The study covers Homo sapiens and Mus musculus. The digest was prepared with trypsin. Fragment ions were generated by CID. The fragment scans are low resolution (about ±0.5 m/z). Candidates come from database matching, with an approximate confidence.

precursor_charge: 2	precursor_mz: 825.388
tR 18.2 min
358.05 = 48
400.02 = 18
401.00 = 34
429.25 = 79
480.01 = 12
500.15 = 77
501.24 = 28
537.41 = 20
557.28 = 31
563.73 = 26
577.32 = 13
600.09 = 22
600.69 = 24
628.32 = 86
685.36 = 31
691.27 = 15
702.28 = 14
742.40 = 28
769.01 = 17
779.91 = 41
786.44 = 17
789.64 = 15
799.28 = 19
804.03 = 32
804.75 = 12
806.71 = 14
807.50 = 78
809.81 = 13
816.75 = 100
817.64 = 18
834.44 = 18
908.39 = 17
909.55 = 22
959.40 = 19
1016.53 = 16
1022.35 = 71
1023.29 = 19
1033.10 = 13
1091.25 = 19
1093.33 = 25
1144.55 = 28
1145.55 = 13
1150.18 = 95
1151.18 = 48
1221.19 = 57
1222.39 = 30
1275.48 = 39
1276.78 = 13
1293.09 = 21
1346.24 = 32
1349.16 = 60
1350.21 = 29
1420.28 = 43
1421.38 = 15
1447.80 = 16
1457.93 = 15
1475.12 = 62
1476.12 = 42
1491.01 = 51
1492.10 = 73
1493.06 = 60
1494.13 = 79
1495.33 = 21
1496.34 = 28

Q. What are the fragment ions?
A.
- 358.05: b2
- 401.00: a3
- 429.25: b3
- 500.15: b4
- 501.24: b4 isotope
- 557.28: b5
- 577.32: y5
- 628.32: b6
- 685.36: b7
- 691.27: y7
- 742.40: b8
- 799.28: b9
- 908.39: y9
- 959.40: b10
- 1016.53: b11
- 1022.35: y11
- 1023.29: y11 isotope
- 1093.33: y12
- 1144.55: b13
- 1145.55: b13 isotope
- 1150.18: y13
- 1151.18: y13 isotope
- 1221.19: y14
- 1275.48: b14

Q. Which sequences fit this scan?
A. {"[+229.1629]-AGAAGAGGGC[+57.0215]GGAMAER": "99%"}

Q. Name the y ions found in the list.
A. y5, y7, y9, y11, y12, y13 and y14.